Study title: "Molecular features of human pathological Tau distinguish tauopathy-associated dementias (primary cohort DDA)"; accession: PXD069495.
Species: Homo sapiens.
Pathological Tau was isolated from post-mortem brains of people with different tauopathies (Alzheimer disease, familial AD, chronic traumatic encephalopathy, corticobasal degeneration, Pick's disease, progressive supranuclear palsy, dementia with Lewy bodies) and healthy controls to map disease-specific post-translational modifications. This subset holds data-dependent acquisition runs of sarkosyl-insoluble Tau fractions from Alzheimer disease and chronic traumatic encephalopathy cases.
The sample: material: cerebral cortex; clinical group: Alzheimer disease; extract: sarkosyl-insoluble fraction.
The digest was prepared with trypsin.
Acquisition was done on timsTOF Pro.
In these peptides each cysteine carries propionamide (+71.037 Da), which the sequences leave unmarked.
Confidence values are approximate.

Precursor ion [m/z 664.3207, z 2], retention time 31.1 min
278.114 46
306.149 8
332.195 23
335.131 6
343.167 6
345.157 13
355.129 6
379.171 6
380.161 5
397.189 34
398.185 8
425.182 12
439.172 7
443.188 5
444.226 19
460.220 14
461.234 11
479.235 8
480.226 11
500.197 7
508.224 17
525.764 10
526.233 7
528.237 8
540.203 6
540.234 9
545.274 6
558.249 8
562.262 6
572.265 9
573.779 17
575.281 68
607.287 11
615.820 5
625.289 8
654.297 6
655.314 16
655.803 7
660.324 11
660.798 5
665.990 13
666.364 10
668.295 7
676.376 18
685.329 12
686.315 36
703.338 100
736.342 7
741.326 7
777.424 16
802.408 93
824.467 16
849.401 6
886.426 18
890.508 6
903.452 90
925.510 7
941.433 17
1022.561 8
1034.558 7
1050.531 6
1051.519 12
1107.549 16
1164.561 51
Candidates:
#1 YGGFTVQNEANK | near certain
Monoisotopic mass: 1326.6204 Da
Mass error: +4.8 ppm
Bond coverage: 9 of 11
Measured neutral mass: 1326.627 Da
Peptide ends: one end was not made by the enzyme
Order taken from the database: A10-K12
Identified fragments: 332.195 y3 | 461.234 y4 | 575.281 y5 | 703.338 y6 | 802.408 y7 | 903.452 y8 | 1050.531 y9 | 525.764 y9^2+ | 1107.549 y10 | 1164.561 y11 | 278.114 b3 | 425.182 b4 | 526.233 b5 | 625.289 b6 | 558.249 y5-NH3 | 685.329 y6-H2O | 686.315 y6-NH3 | 343.167 y6-H2O^2+ | 886.426 y8-NH3 | 545.274 y10-H2O^2+ | 573.779 y11-H2O^2+ | 508.224 b5-H2O | 607.287 b6-H2O | 736.342 b7-NH3 | 849.401 b8-H2O | 397.189 a4 | 655.314 precursor-H2O^2+ | 655.803 precursor-NH3^2+ | 443.188 int. QNEA